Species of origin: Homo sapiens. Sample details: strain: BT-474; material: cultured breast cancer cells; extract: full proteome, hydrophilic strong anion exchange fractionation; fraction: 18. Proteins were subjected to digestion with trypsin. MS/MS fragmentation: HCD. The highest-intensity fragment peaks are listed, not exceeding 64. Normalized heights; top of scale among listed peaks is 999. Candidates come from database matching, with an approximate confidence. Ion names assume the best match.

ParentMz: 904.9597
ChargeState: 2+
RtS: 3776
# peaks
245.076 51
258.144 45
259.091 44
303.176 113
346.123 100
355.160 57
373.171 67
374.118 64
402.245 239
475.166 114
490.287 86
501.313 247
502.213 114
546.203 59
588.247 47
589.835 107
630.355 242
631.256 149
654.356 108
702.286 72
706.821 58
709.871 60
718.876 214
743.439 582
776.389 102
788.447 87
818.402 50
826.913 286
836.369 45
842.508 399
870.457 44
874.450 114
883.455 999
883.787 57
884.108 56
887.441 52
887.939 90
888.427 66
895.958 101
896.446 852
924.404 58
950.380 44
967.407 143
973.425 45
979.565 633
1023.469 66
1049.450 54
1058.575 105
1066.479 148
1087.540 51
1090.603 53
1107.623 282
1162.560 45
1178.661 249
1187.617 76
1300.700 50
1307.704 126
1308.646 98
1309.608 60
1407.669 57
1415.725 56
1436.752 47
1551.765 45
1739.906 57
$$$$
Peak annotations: 896.45: p-NH3++, 979.57: y8, 743.44: y6, 842.51: y7, 826.91: y14++, 1107.62: y9, 1178.66: y10, 501.31: y4, 630.36: y5, 402.25: y3, 718.88: y12++, 631.26: b5, 1066.48: b9, 967.41: b8, 1307.70: y11, 502.21: b4, 475.17: TDEE internal, 303.18: y2, 654.36: y11++, 589.84: y10++, 776.39: y13++, 895.96: p-H2O++, 346.12: TDE internal, 490.29: y8++, 702.29: b6, 373.17: b3, 374.12: DEE internal, 709.87: y12-H2O++, 355.16: b3-H2O, 1407.67: b12, 1049.45: b9-NH3, 1090.60: y9-NH3, 245.08: DE internal, 818.40: y14-NH3++, 1436.75: y12, 1551.77: y13, 258.14: b2, 259.09: EE internal, 950.38: b8-NH3
Candidate sequences:
1. (carb)-LTDEEAQHVLEVVQR [99%]
Modifications: carbamylation on the N-terminus
Calculated monoisotopic mass: 1807.9064 Da
Precursor error: -0.9 ppm
Protein match: Melanophilin (MLPH, Q9BV36)
Position in protein: 10-24
Observed mass: 1807.905 Da